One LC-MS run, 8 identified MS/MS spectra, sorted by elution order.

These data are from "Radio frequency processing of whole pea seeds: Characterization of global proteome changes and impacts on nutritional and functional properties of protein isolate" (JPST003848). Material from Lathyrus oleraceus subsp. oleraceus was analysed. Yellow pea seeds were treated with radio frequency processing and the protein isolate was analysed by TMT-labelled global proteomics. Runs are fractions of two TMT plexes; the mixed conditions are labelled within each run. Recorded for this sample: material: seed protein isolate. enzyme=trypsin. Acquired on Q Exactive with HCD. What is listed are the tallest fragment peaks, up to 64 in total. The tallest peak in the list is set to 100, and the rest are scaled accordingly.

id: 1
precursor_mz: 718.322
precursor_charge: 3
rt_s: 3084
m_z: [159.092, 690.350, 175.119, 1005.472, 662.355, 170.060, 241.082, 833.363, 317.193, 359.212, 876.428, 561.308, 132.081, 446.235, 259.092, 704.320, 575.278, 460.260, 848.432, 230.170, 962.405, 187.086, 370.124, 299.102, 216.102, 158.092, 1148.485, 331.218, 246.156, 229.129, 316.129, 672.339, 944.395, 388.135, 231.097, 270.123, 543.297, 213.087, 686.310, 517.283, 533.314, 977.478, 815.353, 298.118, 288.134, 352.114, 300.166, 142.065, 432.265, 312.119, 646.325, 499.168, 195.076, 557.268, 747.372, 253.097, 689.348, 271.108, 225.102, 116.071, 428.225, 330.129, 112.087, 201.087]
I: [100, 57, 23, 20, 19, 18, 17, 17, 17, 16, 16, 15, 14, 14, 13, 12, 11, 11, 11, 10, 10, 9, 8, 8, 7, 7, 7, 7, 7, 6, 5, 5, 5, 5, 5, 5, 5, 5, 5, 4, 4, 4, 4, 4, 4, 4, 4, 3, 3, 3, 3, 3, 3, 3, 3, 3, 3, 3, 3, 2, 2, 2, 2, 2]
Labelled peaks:
ion	m/z
y1	175.119
y2	246.156
y3	317.193
y4	446.235
y5	575.278
y6	704.320
y7	833.363
y8	962.405
y9	1148.485
b1	359.212
b2	460.260
b3	561.308
b4	690.350
b5	876.428
b6	1005.472
y1-NH3	158.092
y2-NH3	229.129
y3-NH3	300.166
y4-H2O	428.225
y5-H2O	557.268
y6-H2O	686.310
y7-H2O	815.353
y8-H2O	944.395
b3-H2O	543.297
b4-H2O	672.339
a1	331.218
a2	432.265
a3	533.314
a4	662.355
a5	848.432
a6	977.478
int(EA)	201.087
int(TE-H2O)	213.087
int(TE)	231.097
int(EE-H2O)	241.082
int(EE)	259.092
int(EW-CO)	288.134
int(EW-H2O)	298.118
int(EEA-H2O)	312.119
int(EW)	316.129
int(EEA)	330.129
int(EEE-H2O)	370.124
int(EEE)	388.135
Imm-R-NH3	112.087
Imm-W	159.092
intact tag	230.170
Peptide candidates:
  [+229.1629]-ETTEWEWEEEEEAAR: firm, 99%
PTMs: a TMT 6/10/11-plex tag on the N-terminus; Cleavages seen: 14 of 14; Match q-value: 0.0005; Source protein: Cupin type-1 domain-containing protein (KIW84_024656, A0A9D5BCZ9); Residues: 778-792

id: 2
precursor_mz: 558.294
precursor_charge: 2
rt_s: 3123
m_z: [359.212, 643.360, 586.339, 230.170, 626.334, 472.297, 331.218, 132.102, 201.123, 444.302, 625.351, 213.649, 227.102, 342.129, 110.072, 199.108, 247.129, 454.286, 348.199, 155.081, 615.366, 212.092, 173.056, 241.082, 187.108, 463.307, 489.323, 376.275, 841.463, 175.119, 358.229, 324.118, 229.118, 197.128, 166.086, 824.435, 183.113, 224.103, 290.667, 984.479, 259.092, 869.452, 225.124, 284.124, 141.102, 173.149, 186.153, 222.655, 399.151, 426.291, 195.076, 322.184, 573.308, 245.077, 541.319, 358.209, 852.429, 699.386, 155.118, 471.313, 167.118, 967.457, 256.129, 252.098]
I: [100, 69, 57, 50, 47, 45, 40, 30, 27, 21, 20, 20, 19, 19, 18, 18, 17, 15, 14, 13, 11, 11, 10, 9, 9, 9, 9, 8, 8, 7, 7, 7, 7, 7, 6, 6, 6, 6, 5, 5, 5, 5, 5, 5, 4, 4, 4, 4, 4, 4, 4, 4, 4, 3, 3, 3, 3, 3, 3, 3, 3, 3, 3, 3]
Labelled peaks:
ion	m/z
y1	132.102
y2	247.129
b1	359.212
b2	472.297
b3	586.339
b4	643.360
b6	869.452
b7	984.479
y2-H2O	229.118
b2-H2O	454.286
b4-H2O	625.351
b4-NH3	626.334
b6-NH3	852.429
b7-NH3	967.457
a1	331.218
a2	444.302
a4	615.366
a6	841.463
int(GP)	155.081
int(PE-CO)	199.108
int(PE)	227.102
int(ED)	245.077
int(GPE)	284.124
int(PED-H2O)	324.118
int(PED)	342.129
int(GPED)	399.151
intact tag	230.170
Peptide candidates:
  [+229.1629]-EINGPEDL: firm, 98%
PTMs: a TMT 6/10/11-plex tag on the N-terminus; Cleavages seen: 6 of 7; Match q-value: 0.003

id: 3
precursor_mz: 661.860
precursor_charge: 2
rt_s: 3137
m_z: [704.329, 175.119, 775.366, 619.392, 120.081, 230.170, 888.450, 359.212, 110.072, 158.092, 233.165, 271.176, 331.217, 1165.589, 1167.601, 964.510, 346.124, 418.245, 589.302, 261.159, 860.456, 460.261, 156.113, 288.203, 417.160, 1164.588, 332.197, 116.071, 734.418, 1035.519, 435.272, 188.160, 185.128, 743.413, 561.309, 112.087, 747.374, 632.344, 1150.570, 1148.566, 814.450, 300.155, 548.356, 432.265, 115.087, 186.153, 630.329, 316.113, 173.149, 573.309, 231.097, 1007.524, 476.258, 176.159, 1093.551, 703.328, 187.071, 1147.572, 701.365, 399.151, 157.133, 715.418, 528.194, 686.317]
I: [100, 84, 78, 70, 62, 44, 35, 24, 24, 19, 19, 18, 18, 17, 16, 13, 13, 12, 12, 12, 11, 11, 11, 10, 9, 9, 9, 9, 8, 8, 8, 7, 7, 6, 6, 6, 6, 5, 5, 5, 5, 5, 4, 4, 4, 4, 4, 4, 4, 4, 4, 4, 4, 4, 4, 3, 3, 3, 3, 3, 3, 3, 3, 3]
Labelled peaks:
ion	m/z
y1	175.119
y2	288.203
y3	435.272
y4	548.356
y5	619.392
y6	734.418
y8	964.510
b1	359.212
b2	460.261
b3	589.302
b4	704.329
b5	775.366
b6	888.450
b7	1035.519
y1-NH3	158.092
y2-NH3	271.176
y3-NH3	418.245
b4-H2O	686.317
a1	331.217
a2	432.265
a3	561.309
a5	747.374
a6	860.456
a7	1007.524
int(AL-CO)	157.133
int(AL)	185.128
int(DA)	187.071
int(TE)	231.097
int(LF-CO)	233.165
int(LF)	261.159
int(DAL)	300.155
int(EDA)	316.113
int(ALF)	332.197
int(TED)	346.124
int(TEDA)	417.160
Imm-R-NH3	112.087
Imm-F	120.081
intact tag	230.170
Peptide candidates:
  [+229.1629]-ETEDALFLR: firm, 99%
PTMs: a TMT 6/10/11-plex tag on the N-terminus; Cleavages seen: 8 of 8; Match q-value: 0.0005

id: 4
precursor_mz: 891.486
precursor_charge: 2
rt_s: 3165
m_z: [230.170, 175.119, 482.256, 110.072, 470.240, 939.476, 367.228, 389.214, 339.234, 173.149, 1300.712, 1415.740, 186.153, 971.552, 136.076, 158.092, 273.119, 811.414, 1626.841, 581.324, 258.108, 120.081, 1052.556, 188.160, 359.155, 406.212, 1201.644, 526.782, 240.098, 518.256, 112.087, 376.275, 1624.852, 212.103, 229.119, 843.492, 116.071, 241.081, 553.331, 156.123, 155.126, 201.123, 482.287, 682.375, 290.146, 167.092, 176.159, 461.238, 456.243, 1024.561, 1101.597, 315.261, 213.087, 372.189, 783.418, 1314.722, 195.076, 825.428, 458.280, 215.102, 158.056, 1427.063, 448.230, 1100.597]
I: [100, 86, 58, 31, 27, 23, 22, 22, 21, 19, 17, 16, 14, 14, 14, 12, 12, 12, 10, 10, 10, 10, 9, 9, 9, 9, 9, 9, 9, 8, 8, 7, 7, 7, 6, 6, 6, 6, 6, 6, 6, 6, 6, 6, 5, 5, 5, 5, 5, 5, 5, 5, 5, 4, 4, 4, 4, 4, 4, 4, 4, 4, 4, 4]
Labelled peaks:
ion	m/z
y1	175.119
y2	290.146
y3	389.214
y4	518.256
y7	843.492
y8	971.552
y9	1100.597
y10	1201.644
y11	1300.712
y12	1415.740
b1	367.228
b2	482.256
b3	581.324
b4	682.375
b5	811.414
b6	939.476
b6++	470.240
b7	1052.556
b7++	526.782
y1-NH3	158.092
y2-NH3	273.119
y3-NH3	372.189
b6-H2O++	461.238
a1	339.234
a3	553.331
a5	783.418
a7	1024.561
int(VT)	201.123
int(DV)	215.102
int(VE)	229.119
int(EQ-H2O)	240.098
int(EQ)	258.108
int(TEQ)	359.155
Imm-H	110.072
Imm-R-NH3	112.087
intact tag	230.170
y9 isotope	1101.597
Peptide candidates:
  [+229.1629]-HDVTEQLLVEVDR: firm, 99%
PTMs: a TMT 6/10/11-plex tag on the N-terminus; Cleavages seen: 11 of 12; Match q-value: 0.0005; Source protein: UDP-glucuronate decarboxylase (KIW84_057832, A0A9D4X711); Residues: 88-100

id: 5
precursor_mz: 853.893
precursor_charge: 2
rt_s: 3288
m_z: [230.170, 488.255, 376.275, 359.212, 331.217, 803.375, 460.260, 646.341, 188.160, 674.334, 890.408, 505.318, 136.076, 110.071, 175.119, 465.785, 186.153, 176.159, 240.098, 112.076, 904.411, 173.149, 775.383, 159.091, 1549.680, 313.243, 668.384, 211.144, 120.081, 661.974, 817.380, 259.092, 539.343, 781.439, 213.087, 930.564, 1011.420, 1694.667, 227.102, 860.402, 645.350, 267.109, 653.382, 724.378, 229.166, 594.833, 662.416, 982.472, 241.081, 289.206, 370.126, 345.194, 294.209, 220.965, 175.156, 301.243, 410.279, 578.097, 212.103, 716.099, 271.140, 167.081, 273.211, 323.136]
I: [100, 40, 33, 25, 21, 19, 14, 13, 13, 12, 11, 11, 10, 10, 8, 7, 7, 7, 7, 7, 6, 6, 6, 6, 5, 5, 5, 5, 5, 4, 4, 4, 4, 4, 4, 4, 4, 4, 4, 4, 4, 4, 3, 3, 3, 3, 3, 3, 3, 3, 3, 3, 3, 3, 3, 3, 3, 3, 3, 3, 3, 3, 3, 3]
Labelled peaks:
ion	m/z
y1	376.275
y2	505.318
y3	668.384
y4	817.380
y5	904.411
b1	359.212
b2	488.255
b3	674.334
b4	803.375
b5	890.408
a1	331.217
a2	460.260
a3	646.341
a4	775.383
Imm-Y	136.076
Imm-W	159.091
intact tag	230.170
Peptide candidates:
  [+229.1629]-EEWESC[+45.9877]YEK[+229.1629]: good, 90%
Source protein: Gamma-interferon-inducible lysosomal thiol reductase (KIW84_054388, A0A9D4WV69); Residues: 127-135

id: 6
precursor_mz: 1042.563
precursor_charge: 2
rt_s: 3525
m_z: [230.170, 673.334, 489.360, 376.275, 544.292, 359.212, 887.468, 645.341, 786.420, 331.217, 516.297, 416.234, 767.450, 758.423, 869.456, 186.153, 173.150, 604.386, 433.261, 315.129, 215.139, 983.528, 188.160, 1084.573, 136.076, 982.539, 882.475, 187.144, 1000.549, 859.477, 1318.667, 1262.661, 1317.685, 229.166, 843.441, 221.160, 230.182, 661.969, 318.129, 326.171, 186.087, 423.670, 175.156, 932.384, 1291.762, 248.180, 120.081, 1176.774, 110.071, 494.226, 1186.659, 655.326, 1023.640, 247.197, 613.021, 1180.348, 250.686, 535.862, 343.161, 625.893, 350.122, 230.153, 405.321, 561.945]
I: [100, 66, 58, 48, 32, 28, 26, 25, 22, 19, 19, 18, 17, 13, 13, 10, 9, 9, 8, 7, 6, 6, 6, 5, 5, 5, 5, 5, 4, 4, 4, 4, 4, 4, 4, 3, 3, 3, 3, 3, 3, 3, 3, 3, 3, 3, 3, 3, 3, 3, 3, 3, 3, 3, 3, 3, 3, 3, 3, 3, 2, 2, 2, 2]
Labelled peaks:
ion	m/z
y1	376.275
y2	489.360
y3	604.386
y4	767.450
y5	882.475
y6	983.528
y7	1084.573
b1	359.212
b2	416.234
b3	544.292
b4	673.334
b5	786.420
b6	887.468
b7	1000.549
b4-H2O	655.326
b6-H2O	869.456
b7-H2O	982.539
a1	331.217
a3	516.297
a4	645.341
a5	758.423
a6	859.477
int(GQ)	186.087
int(IT-CO)	187.144
int(IT)	215.139
int(GQE)	315.129
int(TTD)	318.129
Imm-Y	136.076
intact tag	230.170
Peptide candidates:
  [+229.1629]-EGQEITITTDYDIK[+229.1629]: firm, 99%
PTMs: a TMT 6/10/11-plex tag on the N-terminus and a TMT 6/10/11-plex tag on K14; Cleavages seen: 13 of 13; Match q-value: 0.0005; Source protein: Pyruvate kinase (KIW84_011328, A0A9D4YNY4); Residues: 105-118

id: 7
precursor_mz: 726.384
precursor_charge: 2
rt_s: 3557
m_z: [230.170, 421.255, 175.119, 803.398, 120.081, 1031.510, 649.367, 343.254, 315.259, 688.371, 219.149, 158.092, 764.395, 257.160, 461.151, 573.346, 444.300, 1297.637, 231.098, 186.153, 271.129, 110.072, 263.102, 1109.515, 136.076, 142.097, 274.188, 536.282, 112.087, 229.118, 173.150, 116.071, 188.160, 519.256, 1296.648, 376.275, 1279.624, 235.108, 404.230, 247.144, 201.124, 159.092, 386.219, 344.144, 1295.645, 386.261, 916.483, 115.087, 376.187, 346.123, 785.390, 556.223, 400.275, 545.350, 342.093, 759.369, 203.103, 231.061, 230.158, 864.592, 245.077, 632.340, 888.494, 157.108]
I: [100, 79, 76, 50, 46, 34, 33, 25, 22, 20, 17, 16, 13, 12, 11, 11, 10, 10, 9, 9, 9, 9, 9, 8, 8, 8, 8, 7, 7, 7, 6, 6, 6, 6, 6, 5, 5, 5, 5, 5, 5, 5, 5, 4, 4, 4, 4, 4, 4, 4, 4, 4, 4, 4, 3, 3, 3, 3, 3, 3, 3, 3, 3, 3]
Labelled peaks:
ion	m/z
y1	175.119
y2	274.188
y3	421.255
y4	536.282
y5	649.367
y6	764.395
y9	1109.515
b1	343.254
b2	444.300
b3	573.346
b4	688.371
b5	803.398
b6	916.483
b7	1031.510
y1-H2O	157.108
y1-NH3	158.092
y2-NH3	257.160
y3-NH3	404.230
y4-NH3	519.256
y5-NH3	632.340
b5-H2O	785.390
a1	315.259
a3	545.350
int(DI-CO)	201.124
int(TE-CO)	203.103
int(FV-CO)	219.149
int(DI)	229.118
int(DD)	231.061
int(TE)	231.098
int(DF-CO)	235.108
int(ED)	245.077
int(FV)	247.144
int(DF)	263.102
int(DDI)	344.144
int(TED)	346.123
int(IDF)	376.187
int(TEDD)	461.151
Imm-R-NH3	112.087
Imm-F	120.081
intact tag	230.170
Peptide candidates:
  [+229.1629]-LTEDDIDFVR: firm, 99%
PTMs: a TMT 6/10/11-plex tag on the N-terminus; Cleavages seen: 9 of 9; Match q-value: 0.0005; Source protein: Nicotinate phosphoribosyltransferase (KIW84_042641, A0A9D4XFS7); Residues: 84-93

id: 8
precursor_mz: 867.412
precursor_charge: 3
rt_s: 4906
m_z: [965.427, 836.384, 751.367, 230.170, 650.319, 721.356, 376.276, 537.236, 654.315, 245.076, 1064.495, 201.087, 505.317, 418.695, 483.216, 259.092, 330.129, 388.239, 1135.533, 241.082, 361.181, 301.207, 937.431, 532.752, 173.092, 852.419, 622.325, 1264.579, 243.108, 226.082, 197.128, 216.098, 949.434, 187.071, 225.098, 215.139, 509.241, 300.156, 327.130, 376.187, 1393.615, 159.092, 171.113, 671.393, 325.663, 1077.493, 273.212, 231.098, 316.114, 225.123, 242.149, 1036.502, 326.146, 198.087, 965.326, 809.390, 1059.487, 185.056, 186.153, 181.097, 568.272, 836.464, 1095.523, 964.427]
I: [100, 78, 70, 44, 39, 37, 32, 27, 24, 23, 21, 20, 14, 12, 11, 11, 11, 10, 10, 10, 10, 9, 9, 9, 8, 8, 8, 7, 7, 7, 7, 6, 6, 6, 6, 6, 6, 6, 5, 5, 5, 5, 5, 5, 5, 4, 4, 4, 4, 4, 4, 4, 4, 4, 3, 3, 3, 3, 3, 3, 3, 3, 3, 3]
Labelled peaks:
ion	m/z
y1	376.276
y2	505.317
y3	654.315
y4	751.367
y4++	376.187
y5	852.419
b1	301.207
b2	388.239
b3	537.236
b4	650.319
b5	721.356
b6	836.384
b7	965.427
b8	1064.495
b9	1135.533
b10	1264.579
b11	1393.615
y6-NH3	949.434
y7-NH3	1077.493
y12-H2O++	809.390
a1	273.212
a3	509.241
a4	622.325
a7	937.431
a8	1036.502
int(VA)	171.113
int(AE-CO)	173.092
int(AD)	187.071
int(NT-H2O)	198.087
int(AE)	201.087
int(NT)	216.098
int(EE-CO)	231.098
int(EE-H2O)	241.082
int(IQ)	242.149
int(QN)	243.108
int(DE)	245.076
int(EE)	259.092
int(LAD)	300.156
int(ADE)	316.114
int(AEE)	330.129
intact tag	230.170
Peptide candidates:
  [+229.1629]-ASC[+45.9877]LADEVAEEIQNTPC[+45.9877]EK[+229.1629]: good, 90%
Source protein: Uncharacterized GPI-anchored protein At5g19230-like domain-containing protein (KIW84_030485, A0A9D4XPV0); Residues: 55-73